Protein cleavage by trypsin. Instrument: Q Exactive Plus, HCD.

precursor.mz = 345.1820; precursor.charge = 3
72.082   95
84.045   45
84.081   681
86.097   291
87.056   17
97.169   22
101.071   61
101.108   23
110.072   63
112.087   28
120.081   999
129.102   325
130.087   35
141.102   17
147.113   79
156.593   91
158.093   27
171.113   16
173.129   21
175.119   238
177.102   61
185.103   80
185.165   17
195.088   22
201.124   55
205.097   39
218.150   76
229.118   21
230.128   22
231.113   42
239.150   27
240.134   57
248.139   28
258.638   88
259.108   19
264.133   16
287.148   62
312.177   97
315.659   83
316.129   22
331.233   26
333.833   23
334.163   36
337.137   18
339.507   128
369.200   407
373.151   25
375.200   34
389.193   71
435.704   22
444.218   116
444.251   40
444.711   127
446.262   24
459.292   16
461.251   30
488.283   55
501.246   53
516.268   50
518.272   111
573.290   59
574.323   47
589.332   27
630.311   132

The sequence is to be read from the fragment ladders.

The neutral mass calculated from the precursor m/z 345.1820 and charge 3+ is 1032.524 Da.

With water plus a proton (19.018) as the starting point, the y ladder from the C-terminus reads:
y1 175.119: +156.101 = R
y2 312.177: +137.058 = H
y3 369.200: +57.023 = G
y4 516.268: +147.068 = F
y5 573.290: +57.022 = G
y6 630.311: +57.021 = G
Step from the last y ion to MH+: 403.22 = a stretch that the mass alone does not identify

From the N-terminus, the b series, with one proton (1.007) as its origin:
b? 461.251: +460.244 = a stretch that the mass alone does not identify
b? 518.272: +57.021 = G

What the steps support is {403.22}GGFGHR; they leave the rest open.

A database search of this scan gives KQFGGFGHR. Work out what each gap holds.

- KQF: calculated 403.222, observed 403.22
Calculated mass 1032.525 Da; observed 1032.524 Da.

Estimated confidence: very high, 99%
Fragment ions:
120.081  b2-H2O++
84.081  K-NH3 immonium
369.200  y3+
175.119  y1+
630.311  y6+
339.507  prec-NH3+++
444.711  y8-NH3++
518.272  b5+
312.177  y2+
156.593  y2++
258.638  y4++
315.659  y6++
185.103  y3++
389.193  y7++
110.072  H immonium
287.148  y5++
101.071  Q immonium
177.102  int FG-CO
573.290  y5+
240.134  b2-NH3+
501.246  b5-NH3+
516.268  y4+
84.045  Q-NH3 immonium
205.097  int FG
461.251  b4+
112.087  R-NH3 immonium
158.093  y1-NH3+
239.150  b2-H2O+
101.108  a1+
195.088  int GH